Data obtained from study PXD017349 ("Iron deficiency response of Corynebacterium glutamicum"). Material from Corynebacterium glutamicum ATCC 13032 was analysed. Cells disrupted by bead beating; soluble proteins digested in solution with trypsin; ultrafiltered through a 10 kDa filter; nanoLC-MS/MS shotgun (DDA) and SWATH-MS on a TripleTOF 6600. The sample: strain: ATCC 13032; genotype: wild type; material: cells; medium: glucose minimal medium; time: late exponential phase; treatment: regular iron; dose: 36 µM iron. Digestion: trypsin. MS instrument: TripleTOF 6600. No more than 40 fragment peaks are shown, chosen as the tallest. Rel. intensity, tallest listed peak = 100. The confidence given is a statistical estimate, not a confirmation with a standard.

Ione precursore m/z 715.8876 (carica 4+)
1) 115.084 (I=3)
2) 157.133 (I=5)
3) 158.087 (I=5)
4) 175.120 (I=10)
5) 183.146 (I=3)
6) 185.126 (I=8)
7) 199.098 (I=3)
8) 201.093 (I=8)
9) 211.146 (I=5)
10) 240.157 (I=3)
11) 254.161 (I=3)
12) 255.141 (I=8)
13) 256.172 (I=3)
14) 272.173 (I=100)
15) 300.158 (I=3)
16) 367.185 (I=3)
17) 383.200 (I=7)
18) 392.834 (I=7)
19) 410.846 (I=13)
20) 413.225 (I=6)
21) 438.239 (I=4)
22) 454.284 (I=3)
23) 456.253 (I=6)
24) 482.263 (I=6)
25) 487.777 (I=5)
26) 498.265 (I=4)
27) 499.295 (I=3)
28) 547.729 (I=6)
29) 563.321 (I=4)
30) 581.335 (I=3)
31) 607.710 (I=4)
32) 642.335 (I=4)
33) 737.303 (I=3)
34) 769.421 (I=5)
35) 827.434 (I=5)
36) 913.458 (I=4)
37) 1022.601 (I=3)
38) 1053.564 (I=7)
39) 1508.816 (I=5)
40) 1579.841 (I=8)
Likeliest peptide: LAAAEAIADIAAEDLEVGRIVPTALDPR
Confidence: possible, 60%
Not ruled out: none of these [possible, 40%]
Identified fragments:
157.13,a(2)
175.12,y(1)
185.13,b(2)
254.16,y(2)-H2O
255.14,y(2)-NH3
272.17,y(2)
300.16,internal-IAD
438.24,b(5)-H2O
456.25,b(5)
769.42,y(7)